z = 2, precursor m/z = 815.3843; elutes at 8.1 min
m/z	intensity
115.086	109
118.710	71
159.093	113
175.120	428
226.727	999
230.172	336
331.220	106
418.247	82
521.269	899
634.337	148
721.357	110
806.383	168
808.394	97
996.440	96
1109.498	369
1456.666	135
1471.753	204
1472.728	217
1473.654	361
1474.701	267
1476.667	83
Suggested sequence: [TMT6plex]-TSSESSWDGSTTR
Chance of being right: 0.90
PTMs: a TMT 6/10/11-plex tag on the N-terminus
Elemental formula: C63[13C]4H105N18[15N]O28
Theoretical neutral mass: 1628.7481 Da
Precursor mass error: +3.6 ppm
Matched intensity: 55%
Bond coverage: 7 of 12
Measured neutral mass: 1628.754 Da
Residues whose order the peaks leave open: S3-E4, W7-D8, G9-T12
What each peak is: 159.093 imm(W); 175.120 y1; 230.172 intact tag; 331.220 b1; 418.247 b2; 521.269 y5; 634.337 b4; 721.357 b5; 806.383 precursor-H2O^2; 808.394 b6; 996.440 y9; 1109.498 b8

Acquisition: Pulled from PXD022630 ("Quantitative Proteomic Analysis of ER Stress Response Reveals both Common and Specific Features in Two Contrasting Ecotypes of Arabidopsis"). The specimen is from Arabidopsis thaliana. The sample: material: whole seedlings. Enzyme used for proteolysis: trypsin. Run on Q Exactive, fragmented with HCD.